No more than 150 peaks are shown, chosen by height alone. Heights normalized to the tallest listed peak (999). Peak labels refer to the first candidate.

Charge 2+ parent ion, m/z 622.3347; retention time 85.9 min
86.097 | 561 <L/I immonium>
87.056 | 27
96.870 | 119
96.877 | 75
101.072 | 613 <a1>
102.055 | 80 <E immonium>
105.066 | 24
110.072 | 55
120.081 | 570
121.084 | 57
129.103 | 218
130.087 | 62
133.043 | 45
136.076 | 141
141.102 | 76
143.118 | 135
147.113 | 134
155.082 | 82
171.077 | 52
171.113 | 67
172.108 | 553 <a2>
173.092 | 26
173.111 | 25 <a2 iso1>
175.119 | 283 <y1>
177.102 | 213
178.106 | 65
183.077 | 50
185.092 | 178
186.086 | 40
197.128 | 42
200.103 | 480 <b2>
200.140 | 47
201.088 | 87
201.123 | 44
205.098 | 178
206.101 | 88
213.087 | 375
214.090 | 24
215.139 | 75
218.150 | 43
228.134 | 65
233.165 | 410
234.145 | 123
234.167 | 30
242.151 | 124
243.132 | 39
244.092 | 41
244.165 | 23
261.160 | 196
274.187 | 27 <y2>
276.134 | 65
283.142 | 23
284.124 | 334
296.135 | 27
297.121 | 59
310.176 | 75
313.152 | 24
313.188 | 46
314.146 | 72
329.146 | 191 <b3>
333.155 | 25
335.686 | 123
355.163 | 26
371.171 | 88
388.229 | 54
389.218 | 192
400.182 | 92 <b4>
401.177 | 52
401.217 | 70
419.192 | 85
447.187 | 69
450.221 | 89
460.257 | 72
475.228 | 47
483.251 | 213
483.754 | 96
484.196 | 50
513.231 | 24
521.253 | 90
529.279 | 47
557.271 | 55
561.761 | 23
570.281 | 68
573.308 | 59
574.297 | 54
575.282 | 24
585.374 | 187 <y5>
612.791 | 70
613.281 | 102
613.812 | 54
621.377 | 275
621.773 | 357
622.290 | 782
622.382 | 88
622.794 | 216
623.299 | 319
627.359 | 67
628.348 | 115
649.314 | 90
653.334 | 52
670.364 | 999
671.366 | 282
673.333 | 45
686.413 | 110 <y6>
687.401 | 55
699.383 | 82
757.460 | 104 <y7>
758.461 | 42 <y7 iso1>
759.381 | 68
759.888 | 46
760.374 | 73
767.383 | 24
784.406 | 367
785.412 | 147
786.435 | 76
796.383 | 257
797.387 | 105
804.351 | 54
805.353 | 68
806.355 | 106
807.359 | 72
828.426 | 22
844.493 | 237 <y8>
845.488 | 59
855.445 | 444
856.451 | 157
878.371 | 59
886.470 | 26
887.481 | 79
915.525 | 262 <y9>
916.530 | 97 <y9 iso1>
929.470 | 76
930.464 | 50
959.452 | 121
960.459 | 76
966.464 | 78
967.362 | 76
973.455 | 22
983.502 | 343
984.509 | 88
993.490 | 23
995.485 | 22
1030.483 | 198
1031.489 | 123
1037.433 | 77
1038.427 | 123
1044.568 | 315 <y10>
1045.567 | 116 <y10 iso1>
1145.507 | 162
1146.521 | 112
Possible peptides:
  (+57.02)-AAEASATPLTVR, moderate
Observed mass: 1242.655 Da

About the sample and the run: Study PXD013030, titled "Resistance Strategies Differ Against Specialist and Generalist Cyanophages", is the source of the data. The digest was prepared with trypsin. The instrument was Q Exactive, and the fragmentation method was HCD.